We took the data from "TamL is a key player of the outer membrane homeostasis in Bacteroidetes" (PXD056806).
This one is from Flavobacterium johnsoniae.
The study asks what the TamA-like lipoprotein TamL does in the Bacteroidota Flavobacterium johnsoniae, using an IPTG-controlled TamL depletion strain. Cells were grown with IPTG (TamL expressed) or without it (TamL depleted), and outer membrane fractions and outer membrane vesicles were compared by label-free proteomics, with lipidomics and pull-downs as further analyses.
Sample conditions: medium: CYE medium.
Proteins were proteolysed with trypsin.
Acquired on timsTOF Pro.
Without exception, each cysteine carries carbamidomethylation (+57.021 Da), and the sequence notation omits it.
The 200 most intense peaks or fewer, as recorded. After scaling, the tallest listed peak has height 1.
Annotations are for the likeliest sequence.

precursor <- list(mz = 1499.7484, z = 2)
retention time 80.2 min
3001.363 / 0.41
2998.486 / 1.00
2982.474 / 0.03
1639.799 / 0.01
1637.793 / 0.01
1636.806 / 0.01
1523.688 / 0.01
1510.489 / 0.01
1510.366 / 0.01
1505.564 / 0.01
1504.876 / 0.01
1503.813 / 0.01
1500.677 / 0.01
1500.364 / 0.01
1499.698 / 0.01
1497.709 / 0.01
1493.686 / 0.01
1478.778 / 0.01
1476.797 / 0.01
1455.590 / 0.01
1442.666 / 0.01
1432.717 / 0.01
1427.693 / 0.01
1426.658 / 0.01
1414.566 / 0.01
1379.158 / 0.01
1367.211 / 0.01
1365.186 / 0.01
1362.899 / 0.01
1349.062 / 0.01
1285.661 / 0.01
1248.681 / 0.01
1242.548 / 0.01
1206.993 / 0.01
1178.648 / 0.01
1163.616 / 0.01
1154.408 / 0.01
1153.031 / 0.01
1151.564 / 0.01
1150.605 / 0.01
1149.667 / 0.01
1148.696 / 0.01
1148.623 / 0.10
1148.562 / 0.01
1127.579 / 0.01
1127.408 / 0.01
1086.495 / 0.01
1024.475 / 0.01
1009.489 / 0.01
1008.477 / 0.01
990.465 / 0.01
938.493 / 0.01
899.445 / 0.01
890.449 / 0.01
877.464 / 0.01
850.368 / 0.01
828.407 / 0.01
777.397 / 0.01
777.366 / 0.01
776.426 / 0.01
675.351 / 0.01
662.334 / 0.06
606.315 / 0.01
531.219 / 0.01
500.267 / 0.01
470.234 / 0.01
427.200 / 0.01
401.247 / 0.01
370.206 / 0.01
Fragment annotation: 662.334 is y6, 938.493 is y8, 1148.623 is y10, 1379.158 is y24^2, 370.206 is b4, 675.351 is b7, 1008.477 is b10, 1523.688 is b14, 1636.806 is b15, 500.267 is y4-H2O, 990.465 is b10-H2O, 2998.486 is prec
Sequences that fit: {"AAVQAAYTTMWNSQIDVPLYIGSEEIK": 0.60}